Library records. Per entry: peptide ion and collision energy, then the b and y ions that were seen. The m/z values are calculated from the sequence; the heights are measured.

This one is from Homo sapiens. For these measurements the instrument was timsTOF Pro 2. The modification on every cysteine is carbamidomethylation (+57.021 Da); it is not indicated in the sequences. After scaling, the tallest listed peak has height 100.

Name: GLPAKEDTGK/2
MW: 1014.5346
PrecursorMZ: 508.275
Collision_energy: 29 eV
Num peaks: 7
305.182 36 y3
420.209 45 y4
549.251 51 y5
596.340 32 b6
677.346 39 y6
748.384 45 y7
845.436 100 y8

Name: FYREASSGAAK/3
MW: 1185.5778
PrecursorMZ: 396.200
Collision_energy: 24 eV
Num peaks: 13
289.187 76 y3
346.208 24 y4
433.241 98 y5
438.730 88 y9 2+
467.240 62 b3
520.262 74 y10 2+
520.273 52 y6
591.310 66 y7
596.283 48 b4
667.320 87 b5
720.352 100 y8
754.352 29 b6
898.405 27 b8

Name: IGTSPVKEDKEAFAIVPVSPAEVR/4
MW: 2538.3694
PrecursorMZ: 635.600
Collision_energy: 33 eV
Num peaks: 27
272.160 38 b3
274.187 26 y2
286.164 41 y5 2+
359.193 42 b4
403.230 95 y3
427.740 38 y8 2+
456.245 22 b5
474.267 52 y4
555.314 44 b6
571.320 82 y5
592.812 54 b11 2+
628.330 32 b12 2+
658.352 100 y6
683.409 31 b7
701.864 27 b13 2+
737.383 42 b14 2+
757.420 47 y7
793.925 42 b15 2+
812.451 31 b8
843.459 39 b16 2+
854.473 72 y8
891.985 41 b17 2+
927.478 40 b9
941.520 42 b18 2+
953.541 33 y9
1255.653 10 b12
1473.758 22 b14

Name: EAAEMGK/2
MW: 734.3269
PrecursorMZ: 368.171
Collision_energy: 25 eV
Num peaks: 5
272.124 15 b3
335.175 30 y3
464.217 36 y4
535.254 100 y5
606.292 23 y6

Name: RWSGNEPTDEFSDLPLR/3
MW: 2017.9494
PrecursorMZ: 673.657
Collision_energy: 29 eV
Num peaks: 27
288.203 20 y2
365.667 17 b6 2+
385.256 30 y3
414.193 15 b7 2+
424.237 25 y7 2+
430.220 10 b3
464.717 18 b8 2+
487.241 5 b4
498.340 24 y4
522.231 24 b9 2+
586.752 29 b10 2+
601.284 22 b5
613.367 57 y5
645.322 42 y11 2+
700.399 35 y6
703.802 15 b12 2+
730.327 100 b6
761.316 12 b13 2+
817.858 5 b14 2+
847.467 33 y7
928.427 20 b8
976.510 11 y8
1043.454 18 b9
1091.537 39 y9
1172.497 13 b10
1192.584 16 y10
1289.637 11 y11

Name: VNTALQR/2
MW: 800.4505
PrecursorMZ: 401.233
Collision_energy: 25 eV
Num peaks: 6
303.178 36 y2
315.166 21 b3
416.262 48 y3
487.299 41 y4
588.346 100 y5
702.389 91 y6

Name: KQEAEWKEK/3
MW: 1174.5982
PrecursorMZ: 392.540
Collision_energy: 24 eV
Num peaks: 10
257.161 53 b2
276.155 68 y2
386.203 40 b3
457.241 89 b4
515.254 100 b8 2+
586.283 68 b5
590.330 78 y4
719.372 26 y5
790.409 75 y6
919.452 47 y7

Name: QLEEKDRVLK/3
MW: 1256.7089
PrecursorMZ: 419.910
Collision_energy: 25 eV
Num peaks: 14
260.197 6 y2
315.700 63 y5 2+
379.748 44 y6 2+
444.269 62 y7 2+
500.235 50 b4
508.790 75 y8 2+
515.366 100 y4
556.309 65 b9 2+
565.332 78 y9 2+
628.330 29 b5
630.393 61 y5
758.488 49 y6
887.531 57 y7
1016.573 50 y8

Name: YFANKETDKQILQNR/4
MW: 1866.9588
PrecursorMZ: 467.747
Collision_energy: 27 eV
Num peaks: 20
289.162 46 y2
311.139 36 b2
417.220 50 y3
530.305 100 y4
558.312 29 y9 2+
613.296 25 b10 2+
622.833 27 y10 2+
624.314 22 b5
643.389 45 y5
669.838 41 b11 2+
686.881 42 y11 2+
726.380 17 b12 2+
743.902 35 y12 2+
753.357 22 b6
771.447 26 y6
854.404 8 b7
899.542 17 y7
1014.569 23 y8
1115.617 32 y9
1244.659 17 y10